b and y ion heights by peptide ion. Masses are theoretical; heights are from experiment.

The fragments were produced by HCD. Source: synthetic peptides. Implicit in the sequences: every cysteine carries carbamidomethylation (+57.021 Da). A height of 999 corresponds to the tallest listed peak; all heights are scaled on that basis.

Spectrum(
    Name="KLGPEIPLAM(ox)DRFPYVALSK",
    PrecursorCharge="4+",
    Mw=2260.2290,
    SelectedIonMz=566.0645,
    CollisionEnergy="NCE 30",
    mz_values=np.array([147.113, 234.145, 242.186, 299.208, 347.229, 368.224, 389.229, 396.261, 418.266, 517.334, 525.303, 540.814, 541.957, 598.327, 638.387, 669.366, 671.845, 680.398, 707.363, 742.900, 763.905, 777.451, 812.432, 848.524, 872.958]),
    intensity_values=np.array([92, 161, 50, 32, 68, 45, 28, 25, 89, 53, 894, 21, 999, 40, 676, 39, 106, 26, 516, 52, 305, 35, 929, 29, 51]),
    ion=["y1+", "y2+", "b2+", "b3+", "y3+", "b7++", "y7++", "b4+", "y4+", "y5+", "b5+", "y9++", "y14+++", "y10++", "b6+", "b12++", "y11++", "y6+", "y12++", "b13++", "y13++", "y7+", "y14++", "b8+", "b15++"]
)

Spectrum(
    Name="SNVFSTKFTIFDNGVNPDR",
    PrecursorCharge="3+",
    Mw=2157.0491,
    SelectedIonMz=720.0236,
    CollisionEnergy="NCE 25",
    mz_values=np.array([175.119, 202.082, 301.151, 387.199, 501.242, 517.239, 573.781, 600.310, 657.331, 694.348, 761.886, 771.374, 779.880, 812.410, 855.926, 886.401, 929.460, 978.994, 1012.510, 1033.470, 1125.594, 1146.554, 1247.601, 1394.670]),
    intensity_values=np.array([166, 796, 330, 316, 500, 125, 83, 183, 273, 73, 101, 479, 150, 145, 380, 400, 999, 265, 207, 359, 212, 79, 80, 61]),
    ion=["y1+", "b2+", "b3+", "y3+", "y4+", "y9++", "y10++", "y5+", "y6+", "b12++", "y13++", "y7+", "b14++", "y14++", "y15++", "y8+", "y16++", "y17++", "b9+", "y9+", "b10+", "y10+", "y11+", "y12+"]
)

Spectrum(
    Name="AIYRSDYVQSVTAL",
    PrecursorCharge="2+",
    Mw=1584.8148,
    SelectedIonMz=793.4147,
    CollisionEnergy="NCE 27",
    mz_values=np.array([132.102, 185.128, 203.139, 304.187, 348.192, 403.255, 435.211, 484.745, 490.287, 504.293, 548.775, 591.325, 592.291, 618.346, 641.825, 692.349, 706.352, 727.867, 869.415, 968.484, 1096.542, 1183.574, 1282.643, 1383.690, 1401.701, 1454.727]),
    intensity_values=np.array([88, 70, 236, 380, 19, 26, 36, 131, 38, 61, 455, 25, 563, 52, 43, 692, 138, 92, 416, 999, 855, 400, 772, 190, 23, 51]),
    ion=["y1+", "b2+", "y2+", "y3+", "b3+", "y4+", "b7++", "b8++", "y5+", "b4+", "b9++", "b5+", "b10++", "y6+", "b11++", "b12++", "b6+", "b13++", "b7+", "b8+", "b9+", "b10+", "b11+", "b12+", "y12+", "b13+"]
)

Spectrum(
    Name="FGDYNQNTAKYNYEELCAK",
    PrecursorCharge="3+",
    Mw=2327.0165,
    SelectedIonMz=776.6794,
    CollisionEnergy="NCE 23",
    mz_values=np.array([147.113, 205.097, 320.124, 595.263, 620.307, 659.311, 694.829, 708.813, 745.353, 749.350, 802.375, 866.404, 912.413, 923.425, 1004.957, 1026.456, 1062.471, 1090.981, 1189.519]),
    intensity_values=np.array([66, 188, 432, 115, 106, 367, 306, 125, 558, 567, 403, 293, 446, 999, 494, 317, 542, 659, 156]),
    ion=["y1+", "b2+", "b3+", "y9++", "y5+", "y10++", "y11++", "b12++", "y12++", "y6+", "y13++", "y14++", "y7+", "y15++", "y16++", "y8+", "y17++", "y18++", "y9+"]
)

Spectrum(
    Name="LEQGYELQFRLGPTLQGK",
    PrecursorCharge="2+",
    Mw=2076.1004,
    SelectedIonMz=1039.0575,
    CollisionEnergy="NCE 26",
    mz_values=np.array([147.113, 204.134, 243.134, 332.193, 371.193, 428.214, 445.277, 591.277, 643.377, 679.401, 700.399, 720.320, 743.922, 813.483, 816.923, 825.454, 833.404, 853.965, 873.465, 917.994, 937.494, 961.463, 966.005, 969.584, 982.515, 1108.531, 1116.652, 1244.711, 1264.632, 1357.795, 1377.716, 1434.738, 1486.838, 1632.838, 1706.922, 1745.922, 1873.981]),
    intensity_values=np.array([16, 175, 82, 274, 103, 68, 134, 122, 265, 56, 389, 170, 87, 194, 30, 89, 113, 308, 68, 999, 176, 145, 131, 273, 226, 81, 381, 296, 170, 263, 228, 177, 142, 52, 49, 50, 20]),
    ion=["y1+", "y2+", "b2+", "y3+", "b3+", "b4+", "y4+", "b5+", "y6+", "y12++", "y7+", "b6+", "y13++", "y8+", "b14++", "y14++", "b7+", "y15++", "b15++", "y16++", "b16++", "b8+", "b17++", "y9+", "y17++", "b9+", "y10+", "y11+", "b10+", "y12+", "b11+", "b12+", "y13+", "b14+", "y15+", "b15+", "b16+"]
)

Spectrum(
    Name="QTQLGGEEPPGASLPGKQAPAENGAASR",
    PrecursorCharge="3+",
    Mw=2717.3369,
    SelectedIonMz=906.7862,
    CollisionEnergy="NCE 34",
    mz_values=np.array([175.119, 230.114, 262.151, 358.172, 436.715, 461.247, 575.290, 600.310, 677.347, 704.332, 733.889, 775.369, 841.434, 843.384, 872.422, 889.961, 938.487, 943.459, 1071.518, 1072.535, 1096.041, 1124.551, 1181.093, 1199.613, 1256.634, 1353.687, 1553.803, 1778.914]),
    intensity_values=np.array([131, 170, 24, 180, 27, 100, 82, 41, 222, 65, 38, 43, 51, 38, 595, 164, 999, 294, 209, 90, 47, 103, 56, 52, 85, 730, 85, 59]),
    ion=["y1+", "b2+", "y2+", "b3+", "y9++", "y5+", "y6+", "y12++", "y14++", "y7+", "y15++", "y8+", "y18++", "b8+", "y9+", "y19++", "y20++", "y10+", "y11+", "b22++", "y23++", "y24++", "y25++", "y12+", "y13+", "y14+", "y16+", "y19+"]
)